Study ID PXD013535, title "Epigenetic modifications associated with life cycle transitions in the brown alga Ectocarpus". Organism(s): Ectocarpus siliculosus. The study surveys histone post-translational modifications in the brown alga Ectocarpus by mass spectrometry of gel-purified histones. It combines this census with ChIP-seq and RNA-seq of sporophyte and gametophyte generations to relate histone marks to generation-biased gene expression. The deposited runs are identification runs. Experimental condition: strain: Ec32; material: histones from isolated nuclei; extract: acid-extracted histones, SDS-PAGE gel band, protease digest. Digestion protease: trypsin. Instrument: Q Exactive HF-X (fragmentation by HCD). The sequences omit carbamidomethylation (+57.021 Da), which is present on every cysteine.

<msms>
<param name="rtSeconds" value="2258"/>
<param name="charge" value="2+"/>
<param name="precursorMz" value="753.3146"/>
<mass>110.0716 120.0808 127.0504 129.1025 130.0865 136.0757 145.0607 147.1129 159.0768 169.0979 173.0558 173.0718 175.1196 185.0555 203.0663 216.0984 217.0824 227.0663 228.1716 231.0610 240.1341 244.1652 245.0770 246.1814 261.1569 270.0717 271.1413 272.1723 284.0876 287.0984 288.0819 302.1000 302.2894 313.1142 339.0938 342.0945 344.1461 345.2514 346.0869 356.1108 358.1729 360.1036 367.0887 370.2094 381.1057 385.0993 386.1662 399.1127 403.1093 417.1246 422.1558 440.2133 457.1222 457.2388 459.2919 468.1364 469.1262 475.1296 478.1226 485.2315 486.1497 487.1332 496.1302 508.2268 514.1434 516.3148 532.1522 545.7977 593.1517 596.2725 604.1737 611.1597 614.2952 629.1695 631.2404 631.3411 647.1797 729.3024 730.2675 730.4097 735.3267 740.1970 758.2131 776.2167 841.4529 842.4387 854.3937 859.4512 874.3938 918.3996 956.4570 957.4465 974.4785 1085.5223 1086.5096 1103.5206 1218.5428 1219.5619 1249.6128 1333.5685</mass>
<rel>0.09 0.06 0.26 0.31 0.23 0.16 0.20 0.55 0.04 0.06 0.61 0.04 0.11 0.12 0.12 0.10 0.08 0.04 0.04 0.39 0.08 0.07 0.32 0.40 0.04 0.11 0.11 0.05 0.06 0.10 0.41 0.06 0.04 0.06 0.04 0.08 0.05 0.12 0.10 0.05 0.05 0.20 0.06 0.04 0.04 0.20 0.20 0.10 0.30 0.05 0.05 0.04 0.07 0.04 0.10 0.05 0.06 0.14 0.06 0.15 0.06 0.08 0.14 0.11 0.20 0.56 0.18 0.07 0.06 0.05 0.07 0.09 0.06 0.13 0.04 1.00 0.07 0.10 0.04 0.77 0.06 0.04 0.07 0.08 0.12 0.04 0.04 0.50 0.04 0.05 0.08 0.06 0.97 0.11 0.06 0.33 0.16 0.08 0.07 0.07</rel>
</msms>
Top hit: GDDDEDEVDGNVVK
Chance of being right: 0.99
Elemental formula: C59H92N16O30
Calculated monoisotopic mass: 1504.6165 Da
Bond coverage: 12 of 13
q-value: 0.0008
Neutral mass: 1504.615 Da
Cleavage: one end was not made by the enzyme
Annotated peaks:
mz,ion
129.10,y1-H2O
130.09,y1-NH3
145.06,a2
147.11,y1
173.06,b2
203.07,internal DD-CO
217.08,internal DE-CO
227.07,internal DE-H2O
228.17,y2-H2O
231.06,internal DD
245.08,internal DE
246.18,y2
270.07,b3-H2O
271.14,internal GNV
287.10,internal DGN
288.08,b3
342.09,internal DDE-H2O
344.15,internal DEV
345.25,y3
346.09,internal DDD
360.10,internal DDE
370.21,internal GNVV
385.10,b4-H2O
386.17,internal VDGN
403.11,b4
459.29,y4
475.13,internal DDDE
514.14,b5-H2O
516.31,y5
532.15,b5
629.17,b6-H2O
631.34,y6
647.18,b6
730.41,y7
758.21,b7-H2O
776.22,b7
859.45,y8
957.45,y9-NH3
974.48,y9
1103.52,y10
1218.54,y11
1333.57,y12